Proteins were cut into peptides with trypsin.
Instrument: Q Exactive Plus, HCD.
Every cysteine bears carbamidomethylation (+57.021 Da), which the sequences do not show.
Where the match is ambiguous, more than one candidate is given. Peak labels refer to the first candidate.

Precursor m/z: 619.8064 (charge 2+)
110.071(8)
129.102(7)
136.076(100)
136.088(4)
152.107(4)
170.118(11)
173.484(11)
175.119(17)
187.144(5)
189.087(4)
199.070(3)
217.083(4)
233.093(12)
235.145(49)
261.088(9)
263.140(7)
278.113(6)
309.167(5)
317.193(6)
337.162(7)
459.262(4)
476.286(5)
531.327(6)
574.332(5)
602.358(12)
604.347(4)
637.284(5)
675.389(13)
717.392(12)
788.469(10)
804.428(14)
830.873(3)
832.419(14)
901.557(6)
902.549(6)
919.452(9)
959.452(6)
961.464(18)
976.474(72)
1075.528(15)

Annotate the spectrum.
136.076 = immonium Y, 976.474 = y8, 235.145 = a2, 175.119 = y1, 1075.528 = y9, 804.428 = y6, 675.389 = y5, 919.452 = y7, 263.140 = b2, 959.452 = y8-NH3, 476.286 = y3, 604.347 = y4, 459.262 = y3-NH3

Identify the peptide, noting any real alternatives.
YVGDEAQSK(hib)R
Assignment confidence: fairly high

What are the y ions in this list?
y1, y3, y4, y5, y6, y7, y8 and y9.

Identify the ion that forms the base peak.
m/z 136.076: immonium Y, the immonium ion of tyrosine.

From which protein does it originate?
Actin, cytoplasmic 2 (Actg1, P63260), residues 53 to 62; the same sequence is also encoded elsewhere (other genes: 7).